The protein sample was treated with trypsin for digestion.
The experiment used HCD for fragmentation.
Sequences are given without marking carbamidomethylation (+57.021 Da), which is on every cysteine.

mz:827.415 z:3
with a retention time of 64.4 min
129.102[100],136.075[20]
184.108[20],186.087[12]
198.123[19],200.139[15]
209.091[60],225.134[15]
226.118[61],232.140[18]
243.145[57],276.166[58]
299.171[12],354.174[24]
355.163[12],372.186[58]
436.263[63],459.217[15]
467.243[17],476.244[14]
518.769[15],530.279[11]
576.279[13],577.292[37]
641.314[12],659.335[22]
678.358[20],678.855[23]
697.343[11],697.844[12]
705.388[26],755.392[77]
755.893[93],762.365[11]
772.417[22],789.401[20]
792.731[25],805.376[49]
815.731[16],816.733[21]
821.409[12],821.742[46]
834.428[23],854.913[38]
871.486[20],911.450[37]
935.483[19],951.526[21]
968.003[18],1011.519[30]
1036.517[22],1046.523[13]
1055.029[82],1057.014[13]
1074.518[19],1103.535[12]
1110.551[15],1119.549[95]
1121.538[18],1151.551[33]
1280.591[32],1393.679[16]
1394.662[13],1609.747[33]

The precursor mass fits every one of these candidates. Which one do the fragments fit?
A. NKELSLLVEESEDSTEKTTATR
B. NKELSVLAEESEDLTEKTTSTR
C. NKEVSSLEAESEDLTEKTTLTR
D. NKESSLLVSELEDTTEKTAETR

NKESSLLVSELEDTTEKTAETR, listed as D. Matched b and y ion counts: 5 for A, 5 for B, 5 for C and 27 for D.

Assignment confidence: near certain, 99%
Peaks accounted for:
b2-H2O 225.13
b2-NH3 226.12
b2 243.15
y2 276.17
b3-H2O 354.17
b3-NH3 355.16
b3 372.19
b4 459.22
y4 476.24
y9 2+ 518.77
y10 2+ 576.28
y5 577.29
b6 659.34
y12 2+ 697.34
y12 2+ isotope 697.84
y6 705.39
b7-NH3 755.39
b7 772.42
y21 3+ 789.40
y14 2+ 805.38
prec-H2O 3+ 821.41
prec-NH3 3+ 821.74
y7 834.43
y15 2+ 854.91
b8 871.49
y16 2+ 911.45
y8 935.48
y17 2+ 968.00
y18 2+ 1011.52
y9 1036.52
y19-NH3 2+ 1046.52
y19 2+ 1055.03
y20-H2O 2+ 1110.55
y20 2+ 1119.55
y10 1151.55
y11 1280.59
y12 1393.68
y14 1609.75